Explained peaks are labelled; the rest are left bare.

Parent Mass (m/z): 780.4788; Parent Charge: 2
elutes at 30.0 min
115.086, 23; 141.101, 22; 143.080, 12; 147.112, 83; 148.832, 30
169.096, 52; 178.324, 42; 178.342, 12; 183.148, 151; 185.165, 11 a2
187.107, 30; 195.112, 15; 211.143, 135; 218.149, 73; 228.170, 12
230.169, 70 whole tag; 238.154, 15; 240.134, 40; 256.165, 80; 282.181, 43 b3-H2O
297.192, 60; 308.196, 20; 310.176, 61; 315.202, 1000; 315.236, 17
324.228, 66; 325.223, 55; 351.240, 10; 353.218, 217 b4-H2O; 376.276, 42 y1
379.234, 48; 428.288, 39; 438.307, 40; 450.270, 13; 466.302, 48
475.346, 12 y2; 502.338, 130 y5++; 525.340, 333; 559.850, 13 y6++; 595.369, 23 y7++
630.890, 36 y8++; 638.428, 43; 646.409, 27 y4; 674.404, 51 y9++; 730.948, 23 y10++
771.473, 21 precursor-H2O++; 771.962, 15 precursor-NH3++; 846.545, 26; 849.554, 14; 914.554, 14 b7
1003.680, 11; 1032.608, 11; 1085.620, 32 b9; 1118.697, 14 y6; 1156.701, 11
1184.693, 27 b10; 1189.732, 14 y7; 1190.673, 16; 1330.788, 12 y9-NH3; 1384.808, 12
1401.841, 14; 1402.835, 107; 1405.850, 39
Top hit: VLSAADK(+229.16)GNVK(+229.16)
Match confidence: 99%
Also possible: n/a
Calculated monoisotopic mass: 1558.9448 Da; Intensity explained: 22%; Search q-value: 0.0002; Neutral mass: 1558.943 Da

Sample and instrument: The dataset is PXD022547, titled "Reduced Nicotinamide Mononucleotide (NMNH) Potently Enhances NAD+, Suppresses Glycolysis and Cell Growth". This sample is of Homo sapiens origin. Sample details: material: cultured cells. Peptides were generated by digestion with trypsin. Recorded with HCD fragmentation (instrument: Orbitrap Fusion Lumos).